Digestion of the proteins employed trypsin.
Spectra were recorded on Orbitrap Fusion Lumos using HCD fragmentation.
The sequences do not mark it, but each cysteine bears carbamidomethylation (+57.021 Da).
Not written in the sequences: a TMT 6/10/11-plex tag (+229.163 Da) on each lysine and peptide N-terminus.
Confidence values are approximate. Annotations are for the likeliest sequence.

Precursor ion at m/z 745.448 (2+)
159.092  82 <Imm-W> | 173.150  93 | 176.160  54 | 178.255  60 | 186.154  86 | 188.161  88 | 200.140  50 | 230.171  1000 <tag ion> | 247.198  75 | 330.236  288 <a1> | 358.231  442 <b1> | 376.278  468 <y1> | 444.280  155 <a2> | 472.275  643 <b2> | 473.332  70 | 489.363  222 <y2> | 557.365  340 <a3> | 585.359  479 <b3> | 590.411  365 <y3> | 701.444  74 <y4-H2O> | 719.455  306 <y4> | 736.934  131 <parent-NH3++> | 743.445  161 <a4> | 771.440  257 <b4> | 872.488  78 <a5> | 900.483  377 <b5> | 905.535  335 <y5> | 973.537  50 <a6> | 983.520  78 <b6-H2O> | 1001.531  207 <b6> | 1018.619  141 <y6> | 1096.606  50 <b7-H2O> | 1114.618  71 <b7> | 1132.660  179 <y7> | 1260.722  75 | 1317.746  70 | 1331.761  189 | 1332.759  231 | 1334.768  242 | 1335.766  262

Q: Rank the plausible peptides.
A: QNLWETLK, secure

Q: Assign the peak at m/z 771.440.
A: You are looking at b4 at m/z 771.440, which corresponds to the first 4 residues (QNLW), charge 1+.